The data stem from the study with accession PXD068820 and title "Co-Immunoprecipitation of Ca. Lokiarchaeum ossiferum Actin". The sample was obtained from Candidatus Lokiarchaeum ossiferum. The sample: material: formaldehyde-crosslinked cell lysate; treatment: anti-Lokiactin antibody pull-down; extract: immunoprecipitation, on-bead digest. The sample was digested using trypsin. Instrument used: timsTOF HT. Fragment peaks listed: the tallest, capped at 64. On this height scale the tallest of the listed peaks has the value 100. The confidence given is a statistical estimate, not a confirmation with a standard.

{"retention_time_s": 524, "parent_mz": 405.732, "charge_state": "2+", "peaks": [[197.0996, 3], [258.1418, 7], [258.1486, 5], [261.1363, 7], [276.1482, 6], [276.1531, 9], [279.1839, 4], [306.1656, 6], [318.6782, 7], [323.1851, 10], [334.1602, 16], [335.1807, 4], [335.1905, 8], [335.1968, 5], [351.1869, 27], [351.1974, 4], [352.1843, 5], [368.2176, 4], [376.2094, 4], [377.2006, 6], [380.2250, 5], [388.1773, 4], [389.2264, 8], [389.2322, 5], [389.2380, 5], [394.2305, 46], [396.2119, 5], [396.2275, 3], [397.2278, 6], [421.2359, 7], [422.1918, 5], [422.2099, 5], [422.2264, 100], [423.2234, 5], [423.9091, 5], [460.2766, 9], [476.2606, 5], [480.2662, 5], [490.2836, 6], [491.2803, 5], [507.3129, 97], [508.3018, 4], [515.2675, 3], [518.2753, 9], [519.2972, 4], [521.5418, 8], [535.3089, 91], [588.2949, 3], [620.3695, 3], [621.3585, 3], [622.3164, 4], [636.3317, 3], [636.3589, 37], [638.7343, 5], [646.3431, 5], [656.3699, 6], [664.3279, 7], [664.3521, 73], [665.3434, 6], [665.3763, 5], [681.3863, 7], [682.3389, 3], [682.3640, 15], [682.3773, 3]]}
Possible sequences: {"RGHAIEK": 0.80}
Labelled peaks: 276.15 (y2) | 389.24 (y3) | 460.28 (y4) | 351.19 (b3) | 422.23 (b4) | 535.31 (b5) | 664.35 (b6) | 258.14 (y2-H2O) | 318.68 (y6-H2O++) | 197.10 (b2-NH3) | 334.16 (b3-NH3) | 518.28 (b5-NH3) | 646.34 (b6-H2O) | 394.23 (a4) | 507.31 (a5) | 636.36 (a6)